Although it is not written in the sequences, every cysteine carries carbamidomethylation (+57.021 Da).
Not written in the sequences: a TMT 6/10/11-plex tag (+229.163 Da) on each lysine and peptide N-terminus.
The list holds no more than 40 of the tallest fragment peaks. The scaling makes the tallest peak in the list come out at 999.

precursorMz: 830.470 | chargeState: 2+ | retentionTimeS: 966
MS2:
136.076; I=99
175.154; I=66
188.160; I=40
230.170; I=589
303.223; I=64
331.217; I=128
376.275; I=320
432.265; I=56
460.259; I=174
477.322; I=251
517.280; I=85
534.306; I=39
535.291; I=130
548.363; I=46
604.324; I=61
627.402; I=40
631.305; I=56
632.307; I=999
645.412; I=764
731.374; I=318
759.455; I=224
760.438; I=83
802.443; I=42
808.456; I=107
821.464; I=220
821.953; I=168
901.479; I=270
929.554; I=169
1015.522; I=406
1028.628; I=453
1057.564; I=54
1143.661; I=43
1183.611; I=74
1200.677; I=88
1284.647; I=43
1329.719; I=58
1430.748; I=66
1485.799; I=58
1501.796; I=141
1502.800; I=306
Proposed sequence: TEGN(deam)VVANPATK 99%
Mods: deamidation on N4 | Formula: C66[13C]8H124N16[15N]2O24 | Calculated mass: 1658.9245 Da | Intensity explained: 81% | Cleavages seen: 10 of 11 | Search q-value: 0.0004 | Residues the ladder does not order: V6-A7
Fragment matches: [(632.307, "b4"), (645.412, "y4"), (230.170, "intact tag"), (1028.628, "y8"), (1015.522, "b8"), (376.275, "y1"), (731.374, "b5"), (901.479, "b7"), (477.322, "y2"), (759.455, "y5"), (821.464, "parent-H2O^2+"), (460.259, "b2"), (929.554, "y7"), (821.953, "parent-NH3^2+"), (331.217, "b1"), (1200.677, "y10"), (517.280, "b3"), (1183.611, "b10"), (303.223, "a1"), (1329.719, "y11"), (432.265, "a2"), (548.363, "y3"), (1143.661, "y9"), (627.402, "y4-H2O")]

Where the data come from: Organism of origin: Gallus gallus. Sample details: strain: specific-pathogen-free chicken; material: bursa of Fabricius; fraction: 5. The peptides result from digestion with trypsin. Peptides were fragmented with HCD and the spectra were recorded on Q Exactive Plus.